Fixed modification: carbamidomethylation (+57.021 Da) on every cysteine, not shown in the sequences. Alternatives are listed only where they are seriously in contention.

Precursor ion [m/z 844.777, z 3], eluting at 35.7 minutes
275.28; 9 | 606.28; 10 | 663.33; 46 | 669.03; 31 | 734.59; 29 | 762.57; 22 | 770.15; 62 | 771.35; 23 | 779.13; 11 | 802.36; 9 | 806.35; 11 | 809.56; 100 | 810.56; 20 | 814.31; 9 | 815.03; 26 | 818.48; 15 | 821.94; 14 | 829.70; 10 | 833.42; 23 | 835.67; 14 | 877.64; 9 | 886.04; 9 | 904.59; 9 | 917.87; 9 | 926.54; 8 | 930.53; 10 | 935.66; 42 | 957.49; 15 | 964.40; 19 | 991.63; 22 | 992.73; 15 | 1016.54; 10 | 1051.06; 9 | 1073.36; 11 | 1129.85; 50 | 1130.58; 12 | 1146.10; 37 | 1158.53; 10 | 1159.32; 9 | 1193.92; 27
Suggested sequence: KIPGVDMSTGSLGQGISAAVGM(ox)ALGAK (90%)
PTMs: oxidation on M22; Chemical formula: C107H186N30O36S2; Calculated mass: 2531.3087 Da; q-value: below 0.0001; Residues the ladder does not order: K1-I2, P3-T9, G10-I16, M22-L24, G25-K27
Fragment ions: 275.28 is y3; 606.28 is y6; 663.33 is y7; 762.57 is y8 or b16-H2O++; 802.36 is y18++; 815.03 is b17++; 833.42 is y9; 886.04 is b19++; 904.59 is y10; 926.54 is b20-H2O++; 935.66 is b20++; 964.40 is b21++; 991.63 is y11; 992.73 is y11 M+1; 1073.36 is b23++ or b11; 1129.85 is b24++; 1146.10 is y25++; 1158.53 is b25++ or a12; 1193.92 is b26++ or y26-H2O++

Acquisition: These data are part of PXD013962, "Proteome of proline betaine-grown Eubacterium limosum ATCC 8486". The sample was taken from Eubacterium limosum. Sample conditions: strain: ATCC 8486; material: cells; medium: defined medium with 50 mM proline betaine; treatment: growth substrate proline betaine. The sample was digested using trypsin. MS used: Orbitrap Fusion. The fragment scans are low resolution (about ±0.5 m/z).